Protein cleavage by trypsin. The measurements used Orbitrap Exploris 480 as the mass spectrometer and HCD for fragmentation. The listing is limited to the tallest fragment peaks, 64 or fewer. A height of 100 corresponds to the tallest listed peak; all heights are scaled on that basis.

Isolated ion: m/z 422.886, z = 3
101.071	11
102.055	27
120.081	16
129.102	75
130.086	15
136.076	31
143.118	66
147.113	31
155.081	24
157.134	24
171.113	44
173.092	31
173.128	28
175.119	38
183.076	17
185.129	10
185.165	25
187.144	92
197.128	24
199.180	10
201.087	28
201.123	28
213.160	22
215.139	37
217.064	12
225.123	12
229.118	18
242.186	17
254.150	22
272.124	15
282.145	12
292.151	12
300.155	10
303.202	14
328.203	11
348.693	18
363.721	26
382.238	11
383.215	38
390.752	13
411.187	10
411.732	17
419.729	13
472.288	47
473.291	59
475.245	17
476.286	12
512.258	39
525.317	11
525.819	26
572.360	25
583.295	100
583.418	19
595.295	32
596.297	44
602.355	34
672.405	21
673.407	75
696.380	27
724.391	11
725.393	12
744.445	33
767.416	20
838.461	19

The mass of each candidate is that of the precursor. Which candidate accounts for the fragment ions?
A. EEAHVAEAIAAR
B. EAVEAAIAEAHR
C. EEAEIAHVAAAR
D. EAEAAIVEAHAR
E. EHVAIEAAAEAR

Candidate B: EAVEAAIAEAHR. Series b and y, matched ions: 1 for A, 12 for B, 1 for C, 5 for D and 1 for E.

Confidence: 99%
Assignments:
m/z 175.119: y1
m/z 383.215: y3
m/z 512.258: y4
m/z 583.295: y5
m/z 292.151: y5++
m/z 696.380: y6
m/z 348.693: y6++
m/z 767.416: y7
m/z 838.461: y8
m/z 419.729: y8++
m/z 201.087: b2
m/z 300.155: b3
m/z 475.245: y9-H2O++
m/z 183.076: b2-H2O
m/z 282.145: b3-H2O
m/z 411.187: b4-H2O
m/z 102.055: a1
m/z 173.092: a2
m/z 272.124: int. EAA